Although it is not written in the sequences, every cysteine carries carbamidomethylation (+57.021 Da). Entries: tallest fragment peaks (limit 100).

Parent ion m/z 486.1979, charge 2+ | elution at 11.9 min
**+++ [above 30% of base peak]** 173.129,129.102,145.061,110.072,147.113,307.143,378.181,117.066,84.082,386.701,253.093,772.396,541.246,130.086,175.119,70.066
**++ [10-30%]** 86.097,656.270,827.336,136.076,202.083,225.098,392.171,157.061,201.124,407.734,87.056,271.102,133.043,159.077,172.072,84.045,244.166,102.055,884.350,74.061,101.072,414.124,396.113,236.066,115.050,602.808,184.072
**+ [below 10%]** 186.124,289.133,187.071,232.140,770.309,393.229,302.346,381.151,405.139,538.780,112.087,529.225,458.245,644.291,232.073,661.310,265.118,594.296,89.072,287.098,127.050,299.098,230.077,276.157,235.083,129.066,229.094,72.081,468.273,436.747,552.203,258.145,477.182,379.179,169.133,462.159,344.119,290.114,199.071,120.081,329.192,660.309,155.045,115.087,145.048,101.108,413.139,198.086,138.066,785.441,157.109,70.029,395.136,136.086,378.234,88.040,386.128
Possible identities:
1. SGGNDYACK	99%
Modified residues: only the fixed ones
Chemical formula: C38H58N12O16S
Mass error: -0.2 ppm
Intensity explained: 45%
Backbone bonds with an ion: 8 of 8
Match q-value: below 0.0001
Measured neutral mass: 970.381 Da
Assigned peaks:
y1-H2O	129.102
b2	145.061
y1	147.113
y2	307.143
y3	378.181
a2	117.066
imm(K-NH3)	84.082
y4	541.246
y1-NH3	130.086
y5	656.270
y7	827.336
imm(Y)	136.076
b3	202.083
imm(N)	87.056
imm(C(cam))	133.043
y8	884.350
b5-NH3	414.124
b3-H2O	184.072
y2-H2O	289.133
y6	770.309
GND internal	287.098
b2-H2O	127.050
b4-NH3	299.098
GGN internal	229.094
GGND internal	344.119
y2-NH3	290.114
imm(K)	101.108
b5-H2O	413.139
YAC internal	395.136
imm(D)	88.040

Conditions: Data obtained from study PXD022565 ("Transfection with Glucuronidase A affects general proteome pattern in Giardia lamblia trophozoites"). The analysed material came from Giardia duodenalis assemblage B. Experimental condition: strain: WBC6; material: trophozoites; genotype: wild type (untransfected); medium: modified TYI-S-33. enzyme=trypsin. The spectra come from Q Exactive HF, and fragmentation was by HCD.